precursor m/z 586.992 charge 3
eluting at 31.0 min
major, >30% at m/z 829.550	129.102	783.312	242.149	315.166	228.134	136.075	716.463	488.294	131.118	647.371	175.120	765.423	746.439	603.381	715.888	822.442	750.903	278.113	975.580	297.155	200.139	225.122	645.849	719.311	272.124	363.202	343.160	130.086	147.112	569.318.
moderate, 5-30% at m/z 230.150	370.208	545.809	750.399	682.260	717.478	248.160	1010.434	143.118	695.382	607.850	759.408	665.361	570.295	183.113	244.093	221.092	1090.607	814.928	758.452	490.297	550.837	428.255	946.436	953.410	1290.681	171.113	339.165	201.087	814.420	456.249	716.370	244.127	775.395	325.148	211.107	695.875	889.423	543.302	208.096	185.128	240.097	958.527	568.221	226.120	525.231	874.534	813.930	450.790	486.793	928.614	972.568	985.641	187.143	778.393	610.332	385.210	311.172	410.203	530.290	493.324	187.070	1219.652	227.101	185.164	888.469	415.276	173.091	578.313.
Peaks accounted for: y1 +K (147.112), y2 +T (248.160), y7 (647.371), y8 +V (746.439), y9 +K (874.534), y10 +T (975.580), y10(2+) (488.294), y11 +D (1090.607), y11(2+) (545.809), y12 +E (1219.652), y12(2+) (610.332), y13 +A (1290.681), y13(2+) (645.849), y14(2+) +V (695.382), y15(2+) +Q (759.408), b2 +LQ (242.149), b3 +Q (370.208), y1-H2O (129.102), y1-NH3 (130.086), y2-H2O (230.150), y15-H2O(2+) (750.399), y15-NH3(2+) (750.903), y16-NH3(2+) (814.928), b2-NH3 (225.122)
Possible peptides:
1. LQQVAEDTKVGGATLTK (prob. 99%)
Modified residues: none
Calculated monoisotopic mass: 1757.9523 Da
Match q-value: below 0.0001
Measured neutral mass: 1757.954 Da
Probably mixed in: YGGITNMM(ox)DR, 2+, precursor 587.26. Ions: y1 (175.120), b2 (221.092), b3 (278.113), y4 (568.221), y5 (682.260), y6 (783.312), y8 (953.410), y9 (1010.434)

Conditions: Organism(s): Maribacter sp. MAR_2009_72. Recorded for this sample: strain: MAR_2009_72 (DSM 29384); material: cells; medium: HaHa_100V with 0.3 g/L casamino acids; treatment: galactose; dose: 2 g/L; time: harvest at OD600 0.25. Proteins were digested with trypsin. Fragmentation by HCD; spectra measured on Q Exactive HF.